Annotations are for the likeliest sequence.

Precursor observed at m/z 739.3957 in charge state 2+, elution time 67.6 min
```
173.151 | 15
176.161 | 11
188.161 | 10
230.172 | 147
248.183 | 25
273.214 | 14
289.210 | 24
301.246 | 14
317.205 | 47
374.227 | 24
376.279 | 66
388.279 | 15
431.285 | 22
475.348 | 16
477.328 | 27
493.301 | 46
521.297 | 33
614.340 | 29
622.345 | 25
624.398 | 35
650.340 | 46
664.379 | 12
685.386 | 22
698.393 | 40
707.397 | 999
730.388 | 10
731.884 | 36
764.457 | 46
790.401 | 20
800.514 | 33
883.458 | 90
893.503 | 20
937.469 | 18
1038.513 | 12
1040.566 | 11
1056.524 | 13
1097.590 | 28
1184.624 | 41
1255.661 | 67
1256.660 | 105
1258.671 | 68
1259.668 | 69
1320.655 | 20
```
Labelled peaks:
376.279: y1+ +K(tmt)
477.328: y2+ +T
624.398: y3+ +F
317.205: b1+ +(tmt)-S
374.227: b2+ +G
521.297: b3+ +F
650.340: b4+ +E
764.457: y5-CH4SO+
893.503: y6-CH4SO+
1040.566: y7-CH4SO+
1097.590: y8-CH4SO+
790.401: b6-CH4SO+
937.469: b7-CH4SO+
1038.513: b8-CH4SO+
289.210: a1+
493.301: a3+
622.345: a4+
707.397: parent-CH4SO++
730.388: parent-H2O++
230.172: tag ion
Proposed peptides:
* (tmt)-SGFEGM(ox)FTK(tmt) (0.90)
Mods: a TMT 6/10/11-plex tag on the N-terminus, oxidation on M6 and a TMT 6/10/11-plex tag on K9
Intensity explained: 68%
Bond coverage: 7 of 8
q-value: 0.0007
Measured neutral mass: 1476.777 Da
Residues the ladder does not order: G5-M6

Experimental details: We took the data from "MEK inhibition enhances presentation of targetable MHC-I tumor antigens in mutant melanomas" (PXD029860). Sampled organism(s): Homo sapiens. MHC-I peptide immunoprecipitation from melanoma cell lines treated with MEK inhibitors (binimetinib or trametinib), multiplexed quantitative LC-MS/MS on Orbitrap Q Exactive HF-X or Orbitrap Exploris 480. Sample details: strain: SK-MEL-28; material: melanoma cells. The peptides result from digestion with trypsin. Setup: Orbitrap Exploris 480, HCD.